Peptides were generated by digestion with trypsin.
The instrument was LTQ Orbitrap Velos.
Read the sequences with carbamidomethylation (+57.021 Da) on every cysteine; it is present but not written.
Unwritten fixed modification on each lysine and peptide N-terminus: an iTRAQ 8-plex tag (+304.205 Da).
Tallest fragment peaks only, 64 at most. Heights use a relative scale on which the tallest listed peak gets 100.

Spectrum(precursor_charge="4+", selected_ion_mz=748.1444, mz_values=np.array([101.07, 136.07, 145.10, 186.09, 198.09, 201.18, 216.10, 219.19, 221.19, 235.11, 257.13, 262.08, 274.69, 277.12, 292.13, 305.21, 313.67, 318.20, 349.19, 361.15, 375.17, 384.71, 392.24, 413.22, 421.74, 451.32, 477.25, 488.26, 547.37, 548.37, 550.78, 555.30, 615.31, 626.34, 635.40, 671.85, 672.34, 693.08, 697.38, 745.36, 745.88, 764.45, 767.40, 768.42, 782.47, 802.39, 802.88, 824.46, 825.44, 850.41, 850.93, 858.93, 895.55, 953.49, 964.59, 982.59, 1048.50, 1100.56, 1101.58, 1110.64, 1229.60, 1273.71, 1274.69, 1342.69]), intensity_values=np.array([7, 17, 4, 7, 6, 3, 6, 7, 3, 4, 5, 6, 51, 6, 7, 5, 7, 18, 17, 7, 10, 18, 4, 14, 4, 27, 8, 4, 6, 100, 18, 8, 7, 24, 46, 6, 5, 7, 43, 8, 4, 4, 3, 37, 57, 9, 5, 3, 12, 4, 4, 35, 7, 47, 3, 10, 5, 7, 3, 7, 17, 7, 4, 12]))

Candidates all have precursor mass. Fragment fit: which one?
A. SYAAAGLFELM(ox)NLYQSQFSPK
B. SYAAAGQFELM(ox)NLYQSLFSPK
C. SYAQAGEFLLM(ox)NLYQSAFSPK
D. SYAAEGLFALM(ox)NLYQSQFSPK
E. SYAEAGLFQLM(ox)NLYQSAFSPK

SYAAAGQFELM(ox)NLYQSLFSPK (B).

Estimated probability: 99%
Ions assigned:
  101.07 imm. Q
  136.07 imm. Y
  186.09 int(GQ)
  198.09 int(QS-H2O)
  216.10 int(QS)
  235.11 int(YA)
  262.08 int(M(ox)N)
  274.69 y2++
  277.12 int(FE)
  292.13 int(YQ)
  305.21 intact tag
  318.20 y3++
  375.17 int(LM(ox)N)
  392.24 b1
  451.32 y1
  548.37 y2
  555.30 b2
  626.34 b3
  635.40 y3
  697.38 b4
  764.45 y4-H2O
  768.42 b5
  782.47 y4
  825.44 b6
  895.55 y5
  953.49 b7
  982.59 y6
  1100.56 b8
  1110.64 y7
  1229.60 b9
  1273.71 y8
  1342.69 b10